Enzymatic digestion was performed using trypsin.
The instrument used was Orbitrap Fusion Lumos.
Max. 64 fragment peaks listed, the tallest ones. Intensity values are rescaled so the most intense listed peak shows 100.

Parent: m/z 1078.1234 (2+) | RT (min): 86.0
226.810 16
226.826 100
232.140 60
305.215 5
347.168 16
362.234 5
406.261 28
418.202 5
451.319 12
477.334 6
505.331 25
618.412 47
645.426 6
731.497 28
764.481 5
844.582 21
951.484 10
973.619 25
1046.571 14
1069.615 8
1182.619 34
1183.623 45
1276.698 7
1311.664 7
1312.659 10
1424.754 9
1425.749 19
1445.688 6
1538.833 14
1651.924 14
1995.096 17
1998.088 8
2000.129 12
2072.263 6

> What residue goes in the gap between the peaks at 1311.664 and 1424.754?
Measured gap 113.090 versus residue mass 113.084: a match to leucine or isoleucine (L/I).

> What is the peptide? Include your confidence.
{"(+304.21)-TVLILEPGALVNNVAN(+0.98)GR": 0.99}

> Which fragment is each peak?
y2 = 232.140 | intact tag = 305.215 | y3 = 347.168 | b1 = 406.261 | y4 = 418.202 | a2 = 477.334 | b2 = 505.331 | b3 = 618.412 | b4 = 731.497 | b5 = 844.582 | b6 = 973.619 | precursor-NH3^2 = 1069.615 | y12 = 1182.619 | y12 isotope = 1183.623 | y13 = 1311.664 | y13 isotope = 1312.659 | y14 = 1424.754

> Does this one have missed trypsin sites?
No site was missed.

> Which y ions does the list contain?
y2, y3, y4, y12, y13 and y14.

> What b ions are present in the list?
b1, b2, b3, b4, b5 and b6.

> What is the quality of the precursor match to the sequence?
The calculated m/z comes out at 1078.1239, for an error of -0.5 ppm.